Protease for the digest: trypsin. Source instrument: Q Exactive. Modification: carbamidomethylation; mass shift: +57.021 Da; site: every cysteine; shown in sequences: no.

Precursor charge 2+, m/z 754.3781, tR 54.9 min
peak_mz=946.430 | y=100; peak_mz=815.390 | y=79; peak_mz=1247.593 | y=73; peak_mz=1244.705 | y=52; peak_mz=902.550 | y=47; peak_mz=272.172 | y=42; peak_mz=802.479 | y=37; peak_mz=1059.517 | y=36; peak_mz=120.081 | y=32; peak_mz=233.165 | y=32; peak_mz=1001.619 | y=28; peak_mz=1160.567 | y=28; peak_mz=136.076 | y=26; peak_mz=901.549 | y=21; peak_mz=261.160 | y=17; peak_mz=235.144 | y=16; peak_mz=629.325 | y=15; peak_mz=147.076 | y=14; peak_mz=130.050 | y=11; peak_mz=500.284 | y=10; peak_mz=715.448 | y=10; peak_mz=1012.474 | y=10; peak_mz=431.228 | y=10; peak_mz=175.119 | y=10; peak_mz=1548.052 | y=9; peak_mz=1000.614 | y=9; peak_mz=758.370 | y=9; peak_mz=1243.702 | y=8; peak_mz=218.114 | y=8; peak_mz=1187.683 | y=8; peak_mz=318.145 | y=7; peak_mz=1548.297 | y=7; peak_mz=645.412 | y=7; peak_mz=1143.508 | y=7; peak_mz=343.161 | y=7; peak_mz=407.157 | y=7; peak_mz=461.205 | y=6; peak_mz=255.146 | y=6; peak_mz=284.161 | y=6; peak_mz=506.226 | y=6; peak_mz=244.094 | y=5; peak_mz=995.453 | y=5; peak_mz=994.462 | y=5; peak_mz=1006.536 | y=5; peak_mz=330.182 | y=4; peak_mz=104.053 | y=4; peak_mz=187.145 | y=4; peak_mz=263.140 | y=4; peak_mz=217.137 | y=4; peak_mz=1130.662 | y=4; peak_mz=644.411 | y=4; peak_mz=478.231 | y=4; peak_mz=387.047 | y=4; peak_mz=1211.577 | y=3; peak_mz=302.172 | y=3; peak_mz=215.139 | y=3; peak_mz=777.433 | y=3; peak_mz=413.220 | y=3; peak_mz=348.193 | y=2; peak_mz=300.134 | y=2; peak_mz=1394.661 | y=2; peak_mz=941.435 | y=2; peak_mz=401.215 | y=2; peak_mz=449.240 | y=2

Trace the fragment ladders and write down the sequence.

The neutral mass is 1506.742 Da for the 2+ precursor at m/z 754.3781.

The y ions, taken from the C-terminus, build up from water plus a proton (19.018):
y1 175.119: +156.101 = R
y2 272.172: +97.053 = P
y3 401.215: +129.043 = E
y4 500.284: +99.069 = V
y5 629.325: +129.041 = E
y6 758.370: +129.045 = E
y7 815.390: +57.020 = G
y8 946.430: +131.040 = M
y9 1059.517: +113.087 = L/I
y10 1160.567: +101.050 = T
y11 1247.593: +87.026 = S
y12 1394.661: +147.068 = F
What is left from the last y ion to MH+: 113.09 = L/I

b ions, from the N-terminus, starting at a proton (1.007):
b2 261.160: +260.153 = a gap (could be F + L/I, in either order)
b3 348.193: +87.033 = S
b4 449.240: +101.047 = T

The peptide comes out as IFSTLMGEEVEPR, calculated mass 1506.739 Da. The ladders do not distinguish L from I.

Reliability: 0.99
Fragment ions:
104.053	M immonium
120.081	F immonium
175.119	y1
187.145	internal TL-CO
215.139	internal TL
233.165	a2
255.146	y2-NH3
261.160	b2
272.172	y2
284.161	internal STL-H2O
302.172	internal STL
330.182	b3-H2O
348.193	b3
401.215	y3
431.228	b4-H2O
449.240	b4
500.284	y4
629.325	y5
758.370	y6
815.390	y7
946.430	y8
1059.517	y9
1160.567	y10
1247.593	y11
1394.661	y12
Likely interfering peptide: VYGGEVVSAGSILVR [z=2] - b2 263.140, b5 506.226, y6 644.411, y7 715.448, y8 802.479, y9 901.549, y10 1000.614, y13 1243.702